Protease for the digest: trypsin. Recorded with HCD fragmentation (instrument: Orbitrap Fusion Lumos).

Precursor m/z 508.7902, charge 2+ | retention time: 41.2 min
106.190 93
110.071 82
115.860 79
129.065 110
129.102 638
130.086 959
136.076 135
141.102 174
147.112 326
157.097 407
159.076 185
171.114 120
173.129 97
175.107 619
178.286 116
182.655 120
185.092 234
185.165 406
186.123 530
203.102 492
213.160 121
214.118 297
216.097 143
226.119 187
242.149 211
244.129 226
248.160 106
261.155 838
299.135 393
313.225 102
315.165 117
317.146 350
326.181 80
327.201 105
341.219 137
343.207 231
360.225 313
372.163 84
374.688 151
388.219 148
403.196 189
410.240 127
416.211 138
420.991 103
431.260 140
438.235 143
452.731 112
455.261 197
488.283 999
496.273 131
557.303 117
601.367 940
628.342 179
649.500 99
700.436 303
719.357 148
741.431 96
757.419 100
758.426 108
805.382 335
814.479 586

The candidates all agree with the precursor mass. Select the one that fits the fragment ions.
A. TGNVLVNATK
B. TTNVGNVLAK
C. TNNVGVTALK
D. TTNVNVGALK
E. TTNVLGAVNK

E. Ion matches (b and y): 3 for A, 7 for B, 2 for C, 7 for D and 11 for E.

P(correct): 99%
Marked peaks: 129.07: internal-GA, 129.10: y1-H2O+, 130.09: y1-NH3+, 147.11: y1+, 171.11: internal-LG, 175.11: a2+, 185.09: b2-H2O+, 185.17: internal-VL-CO, 186.12: internal-NV-CO, 203.10: b2+, 213.16: internal-VL, 214.12: internal-NV, 216.10: internal-TN, 242.15: internal-LGA, 244.13: y2-NH3+, 261.16: y2+, 299.14: b3-H2O+, 315.17: internal-TNV, 317.15: b3+, 327.20: internal-NVL, 341.22: internal-VLGA, 360.23: y3+, 388.22: a4+, 416.21: b4+, 431.26: y4+, 488.28: y5+, 601.37: y6+, 700.44: y7+, 814.48: y8+